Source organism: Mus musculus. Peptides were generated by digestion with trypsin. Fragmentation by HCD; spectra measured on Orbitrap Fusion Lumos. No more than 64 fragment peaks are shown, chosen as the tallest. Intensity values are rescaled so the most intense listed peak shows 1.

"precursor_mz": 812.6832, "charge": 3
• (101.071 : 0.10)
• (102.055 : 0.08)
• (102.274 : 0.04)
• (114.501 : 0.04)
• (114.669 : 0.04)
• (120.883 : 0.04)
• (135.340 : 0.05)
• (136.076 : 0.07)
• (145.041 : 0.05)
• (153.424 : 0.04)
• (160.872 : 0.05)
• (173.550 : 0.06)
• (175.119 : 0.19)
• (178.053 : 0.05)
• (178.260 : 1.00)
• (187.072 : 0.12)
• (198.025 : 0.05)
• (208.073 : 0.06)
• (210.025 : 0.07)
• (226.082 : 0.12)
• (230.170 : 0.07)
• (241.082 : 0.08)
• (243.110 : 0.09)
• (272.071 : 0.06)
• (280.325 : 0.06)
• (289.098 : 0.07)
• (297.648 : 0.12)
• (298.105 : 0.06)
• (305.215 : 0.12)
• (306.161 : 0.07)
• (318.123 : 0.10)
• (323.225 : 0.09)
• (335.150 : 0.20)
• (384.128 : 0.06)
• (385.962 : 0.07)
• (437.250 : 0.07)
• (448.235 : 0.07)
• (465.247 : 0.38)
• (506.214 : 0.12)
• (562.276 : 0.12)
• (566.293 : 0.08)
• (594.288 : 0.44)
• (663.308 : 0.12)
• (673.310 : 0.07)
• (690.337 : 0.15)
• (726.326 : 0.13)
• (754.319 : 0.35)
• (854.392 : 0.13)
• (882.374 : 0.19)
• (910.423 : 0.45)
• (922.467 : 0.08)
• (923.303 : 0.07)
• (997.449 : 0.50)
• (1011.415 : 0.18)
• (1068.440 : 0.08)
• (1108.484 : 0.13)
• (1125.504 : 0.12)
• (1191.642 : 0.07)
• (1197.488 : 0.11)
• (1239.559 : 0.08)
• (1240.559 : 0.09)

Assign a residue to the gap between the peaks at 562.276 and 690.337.
That is a gap of 128.061, so it matches glutamine (Q) (residue mass 128.059).

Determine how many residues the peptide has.
The peptide is 17 residues long.

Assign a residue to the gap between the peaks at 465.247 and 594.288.
The interval measures 129.041 and matches glutamate (E), residue mass 129.043.

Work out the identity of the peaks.
101.07 is immonium Q, 102.06 is immonium E, 136.08 is immonium Y, 175.12 is y1+, 187.07 is internal EG, 243.11 is internal NQ, 289.10 is internal C(cam)Q, 305.22 is intact tag, 318.12 is y2-NH3+, 335.15 is y2+, 437.25 is a1+, 448.24 is y3+, 465.25 is b1+, 562.28 is y4+, 566.29 is a2+, 594.29 is b2+, 673.31 is y5-NH3+, 690.34 is y5+, 726.33 is a3+, 754.32 is b3+, 882.37 is b4+, 910.42 is y7+, 997.45 is y8+, 1011.42 is b5+, 1068.44 is b6+, 1108.48 is y9-NH3+, 1125.50 is y9+, 1197.49 is b7+, 1239.56 is y10+, 1240.56 is y10+ iso1

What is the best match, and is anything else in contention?
(tmtpro)-C(cam)EC(cam)QEGENQSGYQNLC(cam)R
Confidence in the match: 99%
Runners-up: -

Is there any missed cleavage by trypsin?
No missed cleavages.